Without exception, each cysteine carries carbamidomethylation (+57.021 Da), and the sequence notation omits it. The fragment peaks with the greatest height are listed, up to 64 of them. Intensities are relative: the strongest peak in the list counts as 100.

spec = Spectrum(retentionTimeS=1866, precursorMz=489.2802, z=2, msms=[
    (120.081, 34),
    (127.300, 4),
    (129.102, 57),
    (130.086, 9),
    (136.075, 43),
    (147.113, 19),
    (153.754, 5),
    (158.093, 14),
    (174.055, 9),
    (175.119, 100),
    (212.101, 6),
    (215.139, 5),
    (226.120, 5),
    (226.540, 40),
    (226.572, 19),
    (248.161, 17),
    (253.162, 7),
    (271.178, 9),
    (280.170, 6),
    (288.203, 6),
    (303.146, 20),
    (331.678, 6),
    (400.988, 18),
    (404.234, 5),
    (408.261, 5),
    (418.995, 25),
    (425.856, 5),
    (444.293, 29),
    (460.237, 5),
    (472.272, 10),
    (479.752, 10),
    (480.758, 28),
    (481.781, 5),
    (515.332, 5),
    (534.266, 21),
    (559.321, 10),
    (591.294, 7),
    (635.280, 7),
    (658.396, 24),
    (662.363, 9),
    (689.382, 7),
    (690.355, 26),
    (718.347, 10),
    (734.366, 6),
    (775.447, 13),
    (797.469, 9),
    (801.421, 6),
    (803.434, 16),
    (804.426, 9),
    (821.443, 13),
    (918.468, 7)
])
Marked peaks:
175.12 y1 +R
288.20 y2 +L
444.29 y4 +GV
559.32 y5 +D
658.40 y6 +V
534.27 b4
591.29 b5 +G
690.36 b6 +V
803.43 b7 +L
158.09 y1-NH3
271.18 y2-NH3
797.47 y7-NH3
303.15 b2-NH3
662.36 a6
775.45 a7
136.08 immonium Y
Call: YRVDGVLR (prob. 0.99)
Error: +0.4 ppm
Backbone bonds with an ion: 6 of 7
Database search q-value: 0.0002
Organism: Fervidobacterium pennivorans
Order not fixed by the main ion series: Y1-R2

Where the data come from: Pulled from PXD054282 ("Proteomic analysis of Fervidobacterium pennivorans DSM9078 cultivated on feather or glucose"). The sample is from Fervidobacterium pennivorans DSM 9078. Enzyme: trypsin. Which instrument? Orbitrap Exploris 480.